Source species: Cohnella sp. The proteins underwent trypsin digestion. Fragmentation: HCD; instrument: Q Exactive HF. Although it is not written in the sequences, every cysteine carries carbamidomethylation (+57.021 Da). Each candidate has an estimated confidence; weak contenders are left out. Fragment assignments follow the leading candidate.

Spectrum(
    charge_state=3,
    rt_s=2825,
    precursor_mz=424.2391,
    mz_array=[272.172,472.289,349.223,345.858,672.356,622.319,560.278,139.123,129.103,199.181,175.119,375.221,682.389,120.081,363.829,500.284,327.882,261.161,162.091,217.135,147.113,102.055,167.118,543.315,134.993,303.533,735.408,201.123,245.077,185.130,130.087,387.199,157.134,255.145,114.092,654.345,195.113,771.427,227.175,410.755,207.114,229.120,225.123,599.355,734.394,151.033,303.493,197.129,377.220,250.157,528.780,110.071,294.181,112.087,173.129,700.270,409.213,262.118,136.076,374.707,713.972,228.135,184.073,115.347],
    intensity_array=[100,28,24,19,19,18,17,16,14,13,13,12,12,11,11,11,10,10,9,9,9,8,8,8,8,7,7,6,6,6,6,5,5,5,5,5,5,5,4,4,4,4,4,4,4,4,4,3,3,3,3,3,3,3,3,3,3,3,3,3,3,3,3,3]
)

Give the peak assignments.
ion	m/z
y1 +R	175.12
y2 +P	272.17
y3 +D	387.20
y4 +L	500.28
y5 +V	599.36
b5	543.32
b6 +E	672.36
b7 +V	771.43
y2-17	255.15
b6-18	654.35
imm(E)	102.06
imm(R-17)	112.09

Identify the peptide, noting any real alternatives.
KTVVDEVLDPR
Chance of being right: 0.99

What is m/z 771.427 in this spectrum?
The signal at m/z 771.427 corresponds to b7, namely the first 7 residues (KTVVDEV), charge 1+.